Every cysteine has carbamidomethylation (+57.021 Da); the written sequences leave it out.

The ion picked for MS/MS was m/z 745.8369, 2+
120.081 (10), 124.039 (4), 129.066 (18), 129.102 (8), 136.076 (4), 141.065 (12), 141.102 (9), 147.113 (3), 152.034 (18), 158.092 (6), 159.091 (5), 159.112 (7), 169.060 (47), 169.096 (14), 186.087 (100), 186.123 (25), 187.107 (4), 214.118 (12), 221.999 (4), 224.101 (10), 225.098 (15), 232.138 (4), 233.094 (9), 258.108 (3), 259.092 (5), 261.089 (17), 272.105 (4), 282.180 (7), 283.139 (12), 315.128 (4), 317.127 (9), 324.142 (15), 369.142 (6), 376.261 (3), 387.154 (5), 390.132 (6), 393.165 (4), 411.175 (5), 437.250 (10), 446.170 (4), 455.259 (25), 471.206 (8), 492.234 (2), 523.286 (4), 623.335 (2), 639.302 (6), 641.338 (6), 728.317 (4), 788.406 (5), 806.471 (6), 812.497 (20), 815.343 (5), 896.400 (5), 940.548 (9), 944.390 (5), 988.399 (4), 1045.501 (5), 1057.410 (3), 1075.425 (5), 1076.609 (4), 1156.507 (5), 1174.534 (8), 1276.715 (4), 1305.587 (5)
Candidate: GQMEEQFWHSVL
Probability correct: 0.99
PTMs: none; Bonds covered: 6 of 11; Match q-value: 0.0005; From protein: WD repeat and HMG-box DNA-binding protein 1 (Wdhd1, P59328); Neutral mass: 1489.659 Da; Termini: one end was not made by the enzyme; Residues whose order the peaks leave open: G1-Q2, E5-Q6, H9-L12
Fragment matches:
m/z 120.081: imm F
m/z 158.092: a2
m/z 159.091: imm W
m/z 169.060: b2-NH3
m/z 186.087: b2
m/z 317.127: b3
m/z 390.132: internal MEE
m/z 393.165: internal WHS-H2O
m/z 411.175: internal WHS
m/z 437.250: y4-H2O
m/z 446.170: b4
m/z 455.259: y4
m/z 641.338: y5
m/z 788.406: y6
m/z 1045.501: y8
m/z 1305.587: y10

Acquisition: Sample organism: Mus musculus. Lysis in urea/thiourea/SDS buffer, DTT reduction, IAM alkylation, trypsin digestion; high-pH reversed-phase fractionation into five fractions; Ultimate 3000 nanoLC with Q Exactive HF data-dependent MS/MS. Sample details: material: male germ cells; fraction: fraction 5. Proteolysis: trypsin. Acquisition details: instrument Q Exactive HF, fragmentation HCD.